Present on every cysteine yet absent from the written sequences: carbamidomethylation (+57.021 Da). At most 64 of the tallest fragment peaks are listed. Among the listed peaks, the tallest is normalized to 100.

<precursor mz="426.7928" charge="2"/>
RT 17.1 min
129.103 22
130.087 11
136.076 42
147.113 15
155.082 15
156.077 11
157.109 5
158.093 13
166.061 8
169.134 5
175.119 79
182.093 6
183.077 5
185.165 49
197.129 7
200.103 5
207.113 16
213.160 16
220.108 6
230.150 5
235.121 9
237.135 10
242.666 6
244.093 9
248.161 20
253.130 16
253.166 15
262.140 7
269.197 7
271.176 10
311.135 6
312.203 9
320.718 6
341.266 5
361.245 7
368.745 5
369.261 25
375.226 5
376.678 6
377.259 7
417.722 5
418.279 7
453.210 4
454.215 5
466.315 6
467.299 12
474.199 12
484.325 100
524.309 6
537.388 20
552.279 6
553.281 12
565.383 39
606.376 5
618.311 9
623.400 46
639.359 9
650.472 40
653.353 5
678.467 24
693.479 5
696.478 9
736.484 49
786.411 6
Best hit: VLRPVIR
Conf.: firm
Alternatives: n/a
Modifications: none
Calculated monoisotopic mass: 851.5705 Da
Backbone bonds with an ion: 6 of 6
Observed mass: 851.571 Da
Assigned peaks:
129.103 22 <?>
130.087 11 <?>
136.076 42 <?>
147.113 15 <?>
155.082 15 <?>
156.077 11 <?>
157.109 5 <y1-H2O>
158.093 13 <y1-NH3>
166.061 8 <?>
169.134 5 <internal PV-CO>
175.119 79 <y1>
182.093 6 <?>
183.077 5 <?>
185.165 49 <a2>
197.129 7 <internal PV>
200.103 5 <?>
207.113 16 <?>
213.160 16 <b2>
220.108 6 <?>
230.150 5 <?>
235.121 9 <?>
237.135 10 <?>
242.666 6 <y4++>
244.093 9 <?>
248.161 20 <?>
253.130 16 <?>
253.166 15 <?>
262.140 7 <?>
269.197 7 <?>
271.176 10 <y2-NH3>
311.135 6 <?>
312.203 9 <y5-NH3++>
320.718 6 <y5++>
341.266 5 <a3>
361.245 7 <?>
368.745 5 <y6-NH3++>
369.261 25 <b3>
375.226 5 <?>
376.678 6 <?>
377.259 7 <y6++>
417.722 5 <?>
418.279 7 <prec-NH3++>
453.210 4 <?>
454.215 5 <?>
466.315 6 <b4>
467.299 12 <y4-NH3>
474.199 12 <?>
484.325 100 <y4>
524.309 6 <?>
537.388 20 <a5>
552.279 6 <?>
553.281 12 <?>
565.383 39 <b5>
606.376 5 <?>
618.311 9 <?>
623.400 46 <y5-NH3>
639.359 9 <?>
650.472 40 <a6>
653.353 5 <?>
678.467 24 <b6>
693.479 5 <?>
696.478 9 <?>
736.484 49 <y6-NH3>
786.411 6 <?>

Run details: The sample originates from Moorella thermoacetica ATCC 39073. Conditions of this sample: strain: ATCC 39073. Protein cleavage by trypsin. MS instrument: Orbitrap Fusion Lumos | fragmentation: HCD.